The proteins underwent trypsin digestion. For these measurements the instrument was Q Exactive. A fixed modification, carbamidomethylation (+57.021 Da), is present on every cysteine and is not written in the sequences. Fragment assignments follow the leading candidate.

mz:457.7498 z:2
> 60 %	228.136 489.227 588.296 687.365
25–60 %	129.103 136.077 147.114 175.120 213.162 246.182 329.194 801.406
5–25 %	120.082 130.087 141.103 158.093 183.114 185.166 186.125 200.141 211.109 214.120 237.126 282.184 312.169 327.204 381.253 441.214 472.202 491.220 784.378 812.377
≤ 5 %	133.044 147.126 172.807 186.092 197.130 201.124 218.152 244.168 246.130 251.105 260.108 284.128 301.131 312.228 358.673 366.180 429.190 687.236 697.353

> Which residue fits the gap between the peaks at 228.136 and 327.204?
The gap amounts to 99.068; the matching residue is valine (V) at residue mass 99.068.

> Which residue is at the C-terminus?
R, that is, arginine.

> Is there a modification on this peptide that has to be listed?
No modification to report.

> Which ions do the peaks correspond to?
y1+ (175.120), y3+ (329.194), y4+ (489.227), y5+ (588.296), y6+ (687.365), y7+ (801.406), b2+ (228.136), b3+ (327.204), y1-NH3+ (158.093), y3-NH3+ (312.169), y4-NH3+ (472.202), y7-NH3+ (784.378), b2-NH3+ (211.109), a2+ (200.141), internal NV-CO (186.125), internal NV (214.120), internal VC (260.108), imm. C(cam) (133.044)

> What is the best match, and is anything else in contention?
#1 INVVCPGR [0.99]